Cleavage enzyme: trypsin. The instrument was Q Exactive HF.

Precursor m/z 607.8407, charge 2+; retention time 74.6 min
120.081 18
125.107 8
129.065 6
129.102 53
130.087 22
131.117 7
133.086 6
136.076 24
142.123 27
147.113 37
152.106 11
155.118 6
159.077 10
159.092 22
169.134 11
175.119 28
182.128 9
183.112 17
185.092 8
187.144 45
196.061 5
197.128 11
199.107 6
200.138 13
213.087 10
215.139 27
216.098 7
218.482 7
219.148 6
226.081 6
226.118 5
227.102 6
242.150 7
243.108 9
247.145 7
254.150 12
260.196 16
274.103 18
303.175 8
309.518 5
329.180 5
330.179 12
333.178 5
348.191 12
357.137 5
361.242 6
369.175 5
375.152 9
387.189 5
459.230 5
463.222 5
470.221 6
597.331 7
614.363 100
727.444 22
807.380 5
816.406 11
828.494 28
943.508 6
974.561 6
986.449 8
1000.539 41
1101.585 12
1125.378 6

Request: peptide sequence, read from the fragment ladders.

The precursor ion at m/z 607.8407 carries charge 2+, so its neutral mass is 1213.667 Da.

The y series is read from the C-terminus and starts from water plus a proton (19.018):
y1 175.119: +156.101 = R
y2 303.175: +128.056 = Q
y 614.363: +311.188 = a gap that this step does not resolve
y 727.444: +113.081 = L/I
y 828.494: +101.050 = T
y 943.508: +115.014 = D
y 1000.539: +57.031 = G
y 1101.585: +101.046 = T
What is left from the last y ion to MH+: 113.09 = L/I

b ions: N-terminus first, starting mass one proton (1.007):
b2 215.139: +214.132 = a mass that would fit L/I + T
b4 387.189: +172.050 = a mass that would fit D + G

That gives LTGDTL[gap 311.188]QR; these steps do not settle the rest. L stands for leucine or isoleucine, which have the same mass.

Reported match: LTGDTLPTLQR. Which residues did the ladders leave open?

- PTL: calculated 311.185, observed 311.188
Its calculated mass is 1213.667 Da, and the precursor gives 1213.667.

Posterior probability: 99%
Fragment annotation: 175.119: y1 +R | 303.175: y2 +Q | 614.363: y5 +PTL | 727.444: y6 +L | 828.494: y7 +T | 943.508: y8 +D | 1000.539: y9 +G | 1101.585: y10 +T | 215.139: b2 +LT | 387.189: b4 +GD | 597.331: y5-NH3 | 197.128: b2-H2O | 254.150: b3-H2O | 369.175: b4-H2O | 470.221: b5-H2O | 187.144: a2 | 159.077: TG internal | 199.107: PT internal | 242.150: LQ internal | 274.103: TGD internal | 375.152: TGDT internal